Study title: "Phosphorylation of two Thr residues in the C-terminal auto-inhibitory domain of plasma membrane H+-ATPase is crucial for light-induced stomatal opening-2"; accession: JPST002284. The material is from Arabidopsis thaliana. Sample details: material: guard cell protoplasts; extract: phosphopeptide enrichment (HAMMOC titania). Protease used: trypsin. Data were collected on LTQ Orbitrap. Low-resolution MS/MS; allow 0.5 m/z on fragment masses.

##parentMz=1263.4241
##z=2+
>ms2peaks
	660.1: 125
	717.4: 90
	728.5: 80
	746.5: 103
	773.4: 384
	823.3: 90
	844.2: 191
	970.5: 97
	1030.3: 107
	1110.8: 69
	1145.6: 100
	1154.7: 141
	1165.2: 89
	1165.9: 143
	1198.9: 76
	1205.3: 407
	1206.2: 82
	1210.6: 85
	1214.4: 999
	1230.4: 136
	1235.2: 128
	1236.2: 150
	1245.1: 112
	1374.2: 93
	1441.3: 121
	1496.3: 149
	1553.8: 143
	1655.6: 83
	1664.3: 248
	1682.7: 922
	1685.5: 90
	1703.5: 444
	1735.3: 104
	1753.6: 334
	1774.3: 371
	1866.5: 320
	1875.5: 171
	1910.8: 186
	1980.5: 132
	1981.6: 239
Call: YQLDMTAFDS(+79.97)EDGEALDDDS(+79.97)E (80%); or Y(+79.97)QLDMTAFDSEDGEALDDDS(+79.97)E (15%)
Positional isomers that this scan does not fully resolve.
Measured neutral mass: 2524.834 Da
Assigned peaks (top candidate):
660.1  y5
728.5  b13-H3PO4++
773.4  y6
823.3  b7
844.2  y7
970.5  b8
1030.3  y9
1145.6  y10
1154.7  b10-H3PO4
1214.4  prec-H3PO4++
1441.3  y12
1496.3  b12
1553.8  b13
1655.6  b15-H3PO4
1682.7  b14
1685.5  y14-H2O
1703.5  y14
1753.6  b15
1774.3  y15
1866.5  b16
1875.5  y16
1981.6  b17